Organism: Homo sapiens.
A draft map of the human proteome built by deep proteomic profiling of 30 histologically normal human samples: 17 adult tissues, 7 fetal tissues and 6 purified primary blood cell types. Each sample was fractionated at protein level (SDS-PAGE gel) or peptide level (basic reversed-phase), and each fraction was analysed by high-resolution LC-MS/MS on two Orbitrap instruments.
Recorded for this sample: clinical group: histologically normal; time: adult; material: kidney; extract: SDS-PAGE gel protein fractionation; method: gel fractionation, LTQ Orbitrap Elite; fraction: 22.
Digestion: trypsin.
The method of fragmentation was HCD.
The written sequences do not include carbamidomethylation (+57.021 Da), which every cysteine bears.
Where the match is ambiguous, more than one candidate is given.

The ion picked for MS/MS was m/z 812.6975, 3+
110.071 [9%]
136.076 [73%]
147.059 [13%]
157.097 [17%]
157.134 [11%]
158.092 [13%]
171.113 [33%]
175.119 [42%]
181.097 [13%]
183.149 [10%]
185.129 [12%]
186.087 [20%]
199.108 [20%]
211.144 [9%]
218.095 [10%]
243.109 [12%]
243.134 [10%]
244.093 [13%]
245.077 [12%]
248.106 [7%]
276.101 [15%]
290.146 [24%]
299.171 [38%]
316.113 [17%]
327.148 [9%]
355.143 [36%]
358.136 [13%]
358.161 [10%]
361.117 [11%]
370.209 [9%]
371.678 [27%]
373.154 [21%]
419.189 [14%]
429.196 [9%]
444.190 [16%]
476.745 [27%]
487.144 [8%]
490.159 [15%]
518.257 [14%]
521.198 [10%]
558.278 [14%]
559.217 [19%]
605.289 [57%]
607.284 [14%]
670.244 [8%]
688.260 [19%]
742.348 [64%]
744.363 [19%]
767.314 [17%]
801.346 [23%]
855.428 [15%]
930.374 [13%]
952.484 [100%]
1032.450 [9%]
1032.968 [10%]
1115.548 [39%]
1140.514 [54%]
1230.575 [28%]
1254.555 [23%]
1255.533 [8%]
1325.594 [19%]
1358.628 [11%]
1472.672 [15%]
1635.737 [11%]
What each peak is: 175.119 y1, 290.146 y2, 419.189 y3, 518.257 y4, 605.289 y5, 742.348 y6, 371.678 y6++, 855.428 y7, 952.484 y8, 476.745 y8++, 1115.548 y9, 558.278 y9++, 1230.575 y10, 1358.628 y11, 1472.672 y12, 1635.737 y13, 373.154 b3, 444.190 b4, 559.217 b5, 688.260 b6, 801.346 b7, 158.092 y1-NH3, 355.143 b3-H2O, 670.244 b6-H2O, 183.149 PI-CO internal, 211.144 PI internal, 243.109 NQ internal, 243.134 EL internal, 244.093 QD internal, 245.077 DE internal, 316.113 ADE internal, 358.136 NQD internal, 358.161 DEL internal, 429.196 ADEL internal, 521.198 YNQD internal, 110.071 immonium H, 136.076 immonium Y
Candidate sequences: {"(carb)-PTMADELYNQDYPIHSVEDR": "99%"}
Modifications: carbamylation on the N-terminus
Precursor mass error: +0.3 ppm
Bond coverage: 17 of 19
Taxon: Homo sapiens